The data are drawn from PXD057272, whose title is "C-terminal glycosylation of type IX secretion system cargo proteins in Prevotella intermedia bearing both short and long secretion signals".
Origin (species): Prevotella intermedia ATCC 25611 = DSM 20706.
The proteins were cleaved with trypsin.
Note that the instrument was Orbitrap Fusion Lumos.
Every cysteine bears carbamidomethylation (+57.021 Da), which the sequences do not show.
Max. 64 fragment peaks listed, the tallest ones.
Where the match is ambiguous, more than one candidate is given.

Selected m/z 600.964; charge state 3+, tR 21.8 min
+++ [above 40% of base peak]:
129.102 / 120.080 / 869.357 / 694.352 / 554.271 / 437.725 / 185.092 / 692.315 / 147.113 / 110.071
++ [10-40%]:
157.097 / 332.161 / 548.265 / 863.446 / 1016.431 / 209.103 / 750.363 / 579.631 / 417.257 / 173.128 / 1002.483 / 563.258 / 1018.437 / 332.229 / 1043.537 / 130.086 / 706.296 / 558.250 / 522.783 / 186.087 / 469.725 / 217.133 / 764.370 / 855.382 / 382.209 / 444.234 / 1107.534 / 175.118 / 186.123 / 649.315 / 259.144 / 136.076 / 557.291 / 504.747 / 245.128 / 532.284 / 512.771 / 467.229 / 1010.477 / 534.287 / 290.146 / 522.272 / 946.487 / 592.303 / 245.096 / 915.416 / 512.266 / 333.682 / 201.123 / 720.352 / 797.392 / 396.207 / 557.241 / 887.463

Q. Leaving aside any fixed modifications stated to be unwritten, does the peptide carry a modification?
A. Yes. The peptide carries the following: oxidation on M8.

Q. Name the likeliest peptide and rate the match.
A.
  HADKELPM(+15.99)ITDSDGKK	almost certain

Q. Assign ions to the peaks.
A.
- 129.102: y1-H2O
- 694.352: b6
- 554.271: y10++
- 147.113: y1
- 110.071: imm H
- 863.446: y8
- 209.103: b2
- 750.363: y7
- 579.631: parent-CH4SO+++
- 563.258: b5-H2O
- 332.229: y3
- 1043.537: y10-CH4SO
- 130.086: y1-NH3
- 469.725: b8++
- 1107.534: y10
- 649.315: y6
- 1010.477: y9
- 534.287: y5
- 522.272: y10-CH4SO++
- 946.487: y9-CH4SO
- 396.207: b7++

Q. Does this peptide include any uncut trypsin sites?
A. Yes; the enzyme missed 2, after K4 and K15.

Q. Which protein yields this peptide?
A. DUF4738 domain-containing protein (CTM50_12090, A0A2D3NG79), residues 72 to 87; number of other genes with the same peptide: 9.

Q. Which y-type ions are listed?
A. y1, y3, y5, y6, y7, y8, y9 and y10.

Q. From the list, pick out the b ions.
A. b2, b6, b7 and b8.